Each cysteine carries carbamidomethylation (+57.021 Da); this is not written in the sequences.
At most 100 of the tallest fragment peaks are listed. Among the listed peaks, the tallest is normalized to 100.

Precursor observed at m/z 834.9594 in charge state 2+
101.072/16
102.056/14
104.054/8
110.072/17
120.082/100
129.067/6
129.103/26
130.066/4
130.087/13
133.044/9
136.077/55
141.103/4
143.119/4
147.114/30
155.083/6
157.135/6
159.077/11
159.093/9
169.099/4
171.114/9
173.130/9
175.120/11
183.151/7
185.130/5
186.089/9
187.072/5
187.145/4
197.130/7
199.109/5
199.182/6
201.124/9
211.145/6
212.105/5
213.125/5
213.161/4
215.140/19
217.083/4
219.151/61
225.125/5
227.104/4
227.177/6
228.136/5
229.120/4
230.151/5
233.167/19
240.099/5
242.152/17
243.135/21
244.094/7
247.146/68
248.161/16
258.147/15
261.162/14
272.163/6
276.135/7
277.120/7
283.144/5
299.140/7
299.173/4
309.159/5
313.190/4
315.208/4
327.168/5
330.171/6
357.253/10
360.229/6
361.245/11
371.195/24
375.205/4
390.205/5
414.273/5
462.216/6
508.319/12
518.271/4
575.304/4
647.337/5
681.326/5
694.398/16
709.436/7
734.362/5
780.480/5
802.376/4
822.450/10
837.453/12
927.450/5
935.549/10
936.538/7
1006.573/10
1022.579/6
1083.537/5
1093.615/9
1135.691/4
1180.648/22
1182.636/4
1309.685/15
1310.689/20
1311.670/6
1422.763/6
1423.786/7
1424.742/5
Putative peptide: VFIESSALQWFITK
Certainty: confident, 99%
Modified residues: none | Theoretical neutral mass: 1667.8923 Da | Error: +7.2 ppm | Matched intensity: 49% | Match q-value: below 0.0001 | Source protein: Large ribosomal subunit protein uL4m (YML6, A0A1D8PQQ9) | Location: 262-275 | Species: Candida albicans | Order taken from the database: V1-F2
Fragment matches: imm(Q) 101.072, imm(E) 102.056, imm(F) 120.082, y1-H2O 129.103, y1-NH3 130.087, y1 147.114, imm(W) 159.093, a2 219.151, y2-H2O 230.151, b2 247.146, y2 248.161, int. SAL 272.163, int. ALQ 313.190, b3 360.229, y3 361.245, int. FIE 390.205, int. QWF 462.216, y4 508.319, int. LQWF 575.304, y5 694.398, b7 734.362, y6 822.450, y7 935.549, y8 1006.573, y9 1093.615, y10 1180.648, y11 1309.685, y11 13C 1310.689, y12 1422.763

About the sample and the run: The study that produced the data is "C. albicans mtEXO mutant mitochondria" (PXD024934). Sample species: Candida albicans. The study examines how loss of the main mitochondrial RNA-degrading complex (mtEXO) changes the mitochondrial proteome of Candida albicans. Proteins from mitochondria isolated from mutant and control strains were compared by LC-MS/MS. Proteolysis was carried out with trypsin. Spectra from LTQ Orbitrap Elite, fragmentation method HCD.